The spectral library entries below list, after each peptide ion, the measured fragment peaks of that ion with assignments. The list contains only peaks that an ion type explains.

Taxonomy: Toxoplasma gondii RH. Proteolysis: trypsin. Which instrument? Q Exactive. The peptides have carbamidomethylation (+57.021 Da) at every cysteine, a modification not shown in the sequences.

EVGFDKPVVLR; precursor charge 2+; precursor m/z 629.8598
102.055 6 a1
120.081 42 imm. F
158.092 6 y1-NH3
169.133 3 int(PV-CO)
175.119 40 y1
177.102 11 int(GF-CO)
197.129 6 int(PV)
201.123 100 a2
205.098 8 int(GF)
211.107 17 b2-H2O
229.118 15 b2
244.129 15 int(DK)
258.145 7 a3
268.129 7 b3-H2O
286.138 13 b3
288.203 11 y2
296.196 18 int(PVV)
320.124 14 int(GFD)
356.247 9 y6²⁺
387.273 3 y3
413.763 3 y7²⁺
415.197 3 b4-H2O
486.339 3 y4
487.296 7 y8²⁺
515.805 70 y9²⁺
565.339 28 y10²⁺
583.391 98 y5
620.856 99 prec-H2O²⁺
711.486 41 y6
826.514 44 y7
973.580 7 y8
1030.602 50 y9
Posterior probability: 99%

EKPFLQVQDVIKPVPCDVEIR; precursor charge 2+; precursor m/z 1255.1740
175.118 13 y1
217.133 4 int(PF-CO)
240.134 5 b2-H2O
242.150 2 int(LQ)
245.128 11 int(PF)
258.144 3 b2
288.202 20 y2
343.160 2 int(VQD)
358.211 7 int(PFL)
417.245 3 y3
486.268 11 int(PFLQ)
516.313 30 y4
585.339 8 int(PFLQV)
597.338 2 b5-H2O
615.353 5 b5
713.396 4 int(PFLQVQ)
725.389 3 b6-H2O
743.404 5 b6
824.463 5 b7-H2O
842.474 7 b7
871.395 2 y7-NH3
888.421 42 y7
939.496 2 y16-NH3²⁺
948.011 2 y16²⁺
952.519 2 b8-H2O
970.525 4 b8
987.492 2 y8
1004.537 5 y17²⁺
1067.536 4 b9-H2O
1084.542 74 y9
1118.088 2 y19-NH3²⁺
1126.604 57 y19²⁺
1166.618 5 b10-H2O
1184.628 11 b10
1190.659 6 y20²⁺
1212.637 31 y10
1246.179 60 prec-H2O²⁺
1246.668 100 prec-NH3²⁺
1279.686 5 b11-H2O
1297.714 17 b11
1325.719 18 y11
1407.793 4 b12-H2O
1424.787 16 y12
1425.799 23 b12
1539.814 8 y13
1603.910 2 b14-H2O
1604.891 2 b14-NH3
1621.937 10 b14
1650.857 2 y14-NH3
1667.869 10 y14
1766.941 7 y15
1894.991 3 y16
1994.054 3 b17
Posterior probability: 99%

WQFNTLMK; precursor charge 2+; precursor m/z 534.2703
104.053 5 imm. M
120.081 14 imm. F
129.102 18 y1-H2O
130.086 6 y1-NH3
147.113 13 y1
159.091 100 imm. W
215.139 4 int(TL)
278.152 15 y2
298.120 19 b2-NH3
315.144 4 b2
345.156 4 int(FNT-H2O)
363.164 9 int(FNT)
391.237 5 y3
606.325 9 y5
753.396 43 y6
864.425 37 y7-NH3
881.449 17 y7
Posterior probability: 99%

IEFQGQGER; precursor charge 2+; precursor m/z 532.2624
101.071 4 imm. Q
102.055 6 imm. E
112.087 1 imm. R-NH3
120.081 30 imm. F
158.092 3 y1-NH3
175.119 15 y1
186.089 1 int(QG)
215.139 64 a2
243.134 60 b2
276.134 15 int(FQ)
328.660 8 y6-H2O²⁺
361.183 10 y3
390.202 4 b3
402.684 6 y7-NH3²⁺
411.199 7 y7²⁺
489.243 5 y4
529.235 4 y5-NH3
546.263 71 y5
657.294 12 y6-NH3
674.321 35 y6
703.335 20 b6
804.361 4 y7-NH3
821.388 100 y7
932.426 7 y8-H2O
950.431 31 y8
Posterior probability: 99%

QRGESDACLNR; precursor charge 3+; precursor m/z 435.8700
101.071 20 a1
102.055 7 imm. E
133.043 22 imm. C(cam)
158.092 19 y1-NH3
175.119 100 y1
272.134 9 y2-NH3
281.641 15 y4²⁺
289.163 30 y2
402.246 79 y3
562.277 58 y4
633.315 8 y5
656.263 16 b6-NH3
673.289 54 b6
744.321 8 b7
Posterior probability: 99%